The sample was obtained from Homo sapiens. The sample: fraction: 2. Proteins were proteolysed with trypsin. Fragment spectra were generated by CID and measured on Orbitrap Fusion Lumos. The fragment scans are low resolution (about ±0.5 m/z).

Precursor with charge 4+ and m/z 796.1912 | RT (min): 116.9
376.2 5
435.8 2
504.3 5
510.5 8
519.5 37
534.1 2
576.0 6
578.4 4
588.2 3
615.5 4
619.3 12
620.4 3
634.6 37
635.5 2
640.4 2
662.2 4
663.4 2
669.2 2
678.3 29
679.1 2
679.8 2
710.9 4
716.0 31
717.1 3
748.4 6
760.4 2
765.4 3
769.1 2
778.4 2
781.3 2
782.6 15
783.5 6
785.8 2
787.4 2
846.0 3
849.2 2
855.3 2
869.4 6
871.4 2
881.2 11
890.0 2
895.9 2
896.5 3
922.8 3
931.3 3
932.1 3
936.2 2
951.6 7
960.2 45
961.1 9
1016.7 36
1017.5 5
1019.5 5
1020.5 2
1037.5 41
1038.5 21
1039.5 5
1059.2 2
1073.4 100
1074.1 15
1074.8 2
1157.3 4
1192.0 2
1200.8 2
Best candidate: [+229.1629]-LVQQTILC[+57.0215]HQNPVTGLLPASYDQK[+229.1629], 99%
Mods: a TMT 6/10/11-plex tag on the N-terminus, carbamidomethylation on C8 and a TMT 6/10/11-plex tag on K24; Formula: C136[13C]8H235N35[15N]2O41S; Calculated mass: 3180.7371 Da; Precursor mass error: -0.4 ppm; Cleavages seen: 8 of 23; Protein: Phosphorylase b kinase regulatory subunit alpha, skeletal muscle isoform (PHKA1, P46020); Protein positions: 17-40; Taxon: Homo sapiens
Peak identities: y1 376.2, y2 504.3, y7^2+ 519.5, y3 619.3, y3 13C 620.4, y4-NH3 765.4, y5 869.4, b13^2+ 881.2, b15^2+ 960.2, b16^2+ 1016.7, y7 1037.5, y7 13C 1038.5, b17^2+ 1073.4, b19^2+ 1157.3